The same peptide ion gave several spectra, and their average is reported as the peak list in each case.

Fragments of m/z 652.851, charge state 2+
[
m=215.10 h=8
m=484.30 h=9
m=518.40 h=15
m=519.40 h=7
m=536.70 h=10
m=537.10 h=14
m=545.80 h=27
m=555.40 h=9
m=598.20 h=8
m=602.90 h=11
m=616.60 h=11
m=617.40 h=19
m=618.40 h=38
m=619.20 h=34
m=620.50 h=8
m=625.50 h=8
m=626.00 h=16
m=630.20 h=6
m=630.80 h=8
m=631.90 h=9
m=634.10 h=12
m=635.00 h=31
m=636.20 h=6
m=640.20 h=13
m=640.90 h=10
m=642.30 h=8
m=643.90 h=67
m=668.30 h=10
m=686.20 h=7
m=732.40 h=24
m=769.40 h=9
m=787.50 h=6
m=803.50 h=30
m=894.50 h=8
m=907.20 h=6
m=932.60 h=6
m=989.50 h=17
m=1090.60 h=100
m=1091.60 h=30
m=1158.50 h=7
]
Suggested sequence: TITGEALTELEK
Est. probability: 0.99
Modifications: none | Share of listed intensity explained: 54%
Identified fragments:
215.10	b2+
484.30	b5-H2O+
518.40	y4+
545.80	y10++
643.90	parent-H2O++
668.30	b7-H2O+
732.40	y6+
769.40	b8-H2O+
787.50	b8+
803.50	y7+
932.60	y8+
989.50	y9+
1090.60	y10+
1091.60	y10+ M+1
1158.50	b11+

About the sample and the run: Species: Schizosaccharomyces pombe. The experiment used CID for fragmentation. Fragment tolerance: 0.5 m/z.